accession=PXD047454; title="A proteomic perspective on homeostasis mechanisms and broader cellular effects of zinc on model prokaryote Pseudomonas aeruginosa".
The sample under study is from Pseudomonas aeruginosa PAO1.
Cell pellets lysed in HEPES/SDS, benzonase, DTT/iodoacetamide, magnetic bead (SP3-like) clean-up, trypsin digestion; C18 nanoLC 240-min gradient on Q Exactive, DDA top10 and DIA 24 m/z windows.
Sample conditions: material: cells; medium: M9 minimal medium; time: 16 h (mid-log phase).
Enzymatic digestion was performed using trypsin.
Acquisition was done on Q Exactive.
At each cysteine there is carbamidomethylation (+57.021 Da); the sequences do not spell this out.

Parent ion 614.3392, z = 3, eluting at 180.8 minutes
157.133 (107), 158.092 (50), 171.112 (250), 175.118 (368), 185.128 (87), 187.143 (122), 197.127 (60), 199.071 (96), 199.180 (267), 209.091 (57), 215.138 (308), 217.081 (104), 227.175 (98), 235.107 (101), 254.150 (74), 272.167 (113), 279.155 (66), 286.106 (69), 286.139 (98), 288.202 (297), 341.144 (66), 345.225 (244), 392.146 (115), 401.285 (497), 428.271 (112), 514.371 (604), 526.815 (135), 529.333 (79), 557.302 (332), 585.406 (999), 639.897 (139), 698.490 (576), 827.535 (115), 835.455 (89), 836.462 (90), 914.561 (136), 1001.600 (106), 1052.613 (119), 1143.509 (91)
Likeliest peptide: ITGLDGPGESSELALLLR (99%)
PTMs: none; Precursor mass error: +0.9 ppm; Intensity explained: 75%; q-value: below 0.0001; Protein: Protein translocase subunit SecD (secD, Q9HXI1); Taxon: Pseudomonas aeruginosa; Precursor neutral mass: 1839.996 Da; Order taken from the database: I1-T2, G3-E9
Fragment assignments: 175.12 = y1 | 288.20 = y2 | 401.29 = y3 | 514.37 = y4 | 585.41 = y5 | 698.49 = y6 | 827.54 = y7 | 914.56 = y8 | 1001.60 = y9 | 215.14 = b2 | 1143.51 = b12 | 158.09 = y1-NH3 | 197.13 = b2-H2O | 254.15 = b3-H2O | 187.14 = a2 | 157.13 = int. LA-CO | 171.11 = int. GL | 185.13 = int. LA | 199.07 = int. ES-H2O | 199.18 = int. LL-CO | 217.08 = int. ES | 227.18 = int. LL | 286.14 = int. GLD | 341.14 = int. GPGE